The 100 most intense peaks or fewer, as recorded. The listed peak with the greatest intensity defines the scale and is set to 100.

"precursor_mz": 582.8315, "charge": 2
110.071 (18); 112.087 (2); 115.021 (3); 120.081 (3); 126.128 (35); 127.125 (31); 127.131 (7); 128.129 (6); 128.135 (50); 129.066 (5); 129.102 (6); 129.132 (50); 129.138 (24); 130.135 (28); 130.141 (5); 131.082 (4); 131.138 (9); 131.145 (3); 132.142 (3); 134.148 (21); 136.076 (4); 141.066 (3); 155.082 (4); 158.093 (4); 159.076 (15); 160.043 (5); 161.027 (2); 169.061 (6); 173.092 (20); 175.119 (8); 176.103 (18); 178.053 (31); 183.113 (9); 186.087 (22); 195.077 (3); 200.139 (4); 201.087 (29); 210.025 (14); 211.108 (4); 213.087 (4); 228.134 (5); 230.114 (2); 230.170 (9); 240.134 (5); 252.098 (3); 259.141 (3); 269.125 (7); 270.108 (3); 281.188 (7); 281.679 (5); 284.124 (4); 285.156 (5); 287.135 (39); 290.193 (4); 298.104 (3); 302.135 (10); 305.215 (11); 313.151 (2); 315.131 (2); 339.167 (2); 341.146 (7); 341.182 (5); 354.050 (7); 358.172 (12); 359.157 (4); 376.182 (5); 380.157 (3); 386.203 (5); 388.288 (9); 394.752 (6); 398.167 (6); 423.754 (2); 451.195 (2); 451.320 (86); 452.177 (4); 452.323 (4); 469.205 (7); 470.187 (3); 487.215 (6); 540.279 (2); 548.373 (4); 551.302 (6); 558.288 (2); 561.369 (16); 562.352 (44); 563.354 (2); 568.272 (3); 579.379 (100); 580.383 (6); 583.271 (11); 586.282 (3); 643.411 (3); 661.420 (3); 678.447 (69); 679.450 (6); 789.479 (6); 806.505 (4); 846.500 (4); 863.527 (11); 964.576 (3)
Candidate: TAEGAGVAGK[TMTpro] 0.40; alternatively TAEAGGVAGK[TMTpro] 0.30; alternatively another sequence or form 0.30
Two adjacent residues could be the other way round.
Observed mass: 1163.648 Da
What each peak is under the best match: 126.128 reporter, 127.125 reporter, 127.131 reporter, 128.129 reporter, 128.135 reporter, 129.066 int. GA, 129.132 reporter, 129.138 reporter, 130.135 reporter, 130.141 reporter, 131.138 reporter, 131.145 reporter, 132.142 reporter, 134.148 reporter, 155.082 b2-H2O, 173.092 b2, 186.087 int. GAG, 201.087 int. AE, 228.134 int. AGV, 284.124 b3-H2O, 285.156 int. GAGV, 302.135 b3, 305.215 tag ion, 315.131 int. EGAG, 341.146 b4-H2O, 359.157 b4, 423.754 y7-NH3^2, 451.320 y1, 452.323 y1 iso1, 469.205 b6-H2O, 487.215 b6, 558.288 a7, 561.369 y3-H2O, 562.352 y3-NH3, 563.354 y3-NH3 iso1, 568.272 b7-H2O, 579.379 y3, 580.383 y3 iso1, 586.282 b7, 661.420 y4-NH3, 678.447 y4, 679.450 y4 iso1, 789.479 y6-NH3, 806.505 y6, 846.500 y7-NH3, 863.527 y7

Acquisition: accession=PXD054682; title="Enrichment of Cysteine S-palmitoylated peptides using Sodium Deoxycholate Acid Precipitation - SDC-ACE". The study covers Acyrthosiphon pisum and Mus musculus. The study introduces SDC-ACE, an enrichment method for S-palmitoylated peptides based on their co-precipitation with sodium deoxycholate under acidic conditions. It is applied to mouse brain, to six mouse tissues compared by TMTpro labelling, and to brains of diabetic db/db mice versus wild type. Sample details: material: tissue membrane protein fraction (pooled TMT mix of six tissues); tmt channels: kidney, heart, brain, liver, brown adipose tissue, white adipose tissue (2 replicates each), tissue mixture; extract: SDC-ACE enriched de-palmitoylated peptides; method: TMTpro labelling, high pH RP fractionation, Orbitrap Exploris 480, HCD; fraction: high pH fraction 05. The proteins had been digested by trypsin. The data were collected using HCD fragmentation.